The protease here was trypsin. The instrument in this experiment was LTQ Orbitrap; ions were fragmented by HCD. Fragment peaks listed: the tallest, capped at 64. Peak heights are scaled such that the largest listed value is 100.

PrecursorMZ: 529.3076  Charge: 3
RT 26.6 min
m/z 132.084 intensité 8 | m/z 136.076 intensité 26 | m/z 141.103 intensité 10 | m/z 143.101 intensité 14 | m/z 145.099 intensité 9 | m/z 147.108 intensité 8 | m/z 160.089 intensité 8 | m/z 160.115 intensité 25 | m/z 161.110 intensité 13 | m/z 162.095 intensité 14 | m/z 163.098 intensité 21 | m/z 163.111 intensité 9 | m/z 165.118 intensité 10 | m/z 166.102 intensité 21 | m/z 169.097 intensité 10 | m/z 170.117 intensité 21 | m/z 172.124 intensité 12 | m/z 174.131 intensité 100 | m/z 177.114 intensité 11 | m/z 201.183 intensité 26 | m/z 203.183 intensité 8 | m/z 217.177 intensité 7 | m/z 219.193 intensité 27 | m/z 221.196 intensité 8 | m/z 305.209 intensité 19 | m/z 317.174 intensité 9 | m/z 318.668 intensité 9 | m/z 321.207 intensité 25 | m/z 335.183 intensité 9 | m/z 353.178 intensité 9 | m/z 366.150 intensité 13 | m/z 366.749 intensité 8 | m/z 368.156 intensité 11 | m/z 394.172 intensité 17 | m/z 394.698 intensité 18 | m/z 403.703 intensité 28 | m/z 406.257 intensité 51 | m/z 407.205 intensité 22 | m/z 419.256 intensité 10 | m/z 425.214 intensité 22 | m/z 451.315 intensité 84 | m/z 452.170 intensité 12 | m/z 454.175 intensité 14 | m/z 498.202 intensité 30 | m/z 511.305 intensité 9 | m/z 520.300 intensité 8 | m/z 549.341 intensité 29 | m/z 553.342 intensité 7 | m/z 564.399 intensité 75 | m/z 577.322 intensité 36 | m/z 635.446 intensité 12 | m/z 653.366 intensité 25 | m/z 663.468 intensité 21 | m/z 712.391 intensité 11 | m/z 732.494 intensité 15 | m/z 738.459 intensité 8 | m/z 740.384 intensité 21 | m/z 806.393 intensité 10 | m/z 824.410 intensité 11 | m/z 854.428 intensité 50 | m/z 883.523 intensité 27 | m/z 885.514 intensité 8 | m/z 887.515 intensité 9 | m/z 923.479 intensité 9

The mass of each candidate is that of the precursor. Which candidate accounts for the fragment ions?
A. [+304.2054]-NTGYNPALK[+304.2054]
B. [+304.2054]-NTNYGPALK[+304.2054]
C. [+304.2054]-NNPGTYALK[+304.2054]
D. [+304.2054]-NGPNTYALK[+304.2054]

Answer: A
How many b and y ions match? 10 for A, 8 for B, 4 for C and 4 for D.

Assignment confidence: 99%
Interpreted peaks: [(136.076, "immonium Y"), (305.209, "cleaved tag"), (366.749, "y4^2"), (419.256, "b1"), (451.315, "y1"), (520.300, "b2"), (564.399, "y2"), (577.322, "b3"), (635.446, "y3"), (712.391, "a4"), (732.494, "y4"), (740.384, "b4"), (854.428, "b5")]